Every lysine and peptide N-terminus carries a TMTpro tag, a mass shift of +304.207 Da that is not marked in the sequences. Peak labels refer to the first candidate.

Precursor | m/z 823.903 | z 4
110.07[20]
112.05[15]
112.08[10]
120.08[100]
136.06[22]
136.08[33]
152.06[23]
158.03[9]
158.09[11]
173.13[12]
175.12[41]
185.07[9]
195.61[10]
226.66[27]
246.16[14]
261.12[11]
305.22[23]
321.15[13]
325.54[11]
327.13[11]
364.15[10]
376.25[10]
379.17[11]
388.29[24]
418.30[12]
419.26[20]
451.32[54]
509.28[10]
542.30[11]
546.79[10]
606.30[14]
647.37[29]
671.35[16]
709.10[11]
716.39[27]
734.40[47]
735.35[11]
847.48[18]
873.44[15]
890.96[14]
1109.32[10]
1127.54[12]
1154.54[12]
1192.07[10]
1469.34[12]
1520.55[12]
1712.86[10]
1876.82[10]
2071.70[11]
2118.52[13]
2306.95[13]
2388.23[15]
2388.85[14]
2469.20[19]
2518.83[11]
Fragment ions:
175.12: y1 +R
246.16: y2 +A
606.30: y5 +VNM(ox)
735.35: y6 +E
419.26: b1 +N
647.37: b3 +LD
734.40: b4 +S
847.48: b5 +L
158.09: y1-NH3
542.30: y5-CH4SO
671.35: y6-CH4SO
873.44: y8-CH4SO
716.39: b4-H2O
120.08: imm. F
305.22: tag ion
Leading candidate: NLDSLEEDLDFLRDQFTTTEVNM(ox)AR
ID confidence: 0.90
Runners-up: none
PTMs: oxidation on M23; Theoretical neutral mass: 3291.5890 Da; Share of listed intensity explained: 40%; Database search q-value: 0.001; Protein: Prefoldin subunit 3 (VBP1, P61758); Precursor neutral mass: 3291.583 Da

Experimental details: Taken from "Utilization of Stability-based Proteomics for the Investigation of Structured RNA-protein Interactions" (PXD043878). Source organism: Homo sapiens. Experimental condition: strain: LNCaP; material: nuclear lysate. Proteins were cut into peptides with trypsin. For these measurements the instrument was Orbitrap Exploris 480 and fragmentation was done by HCD.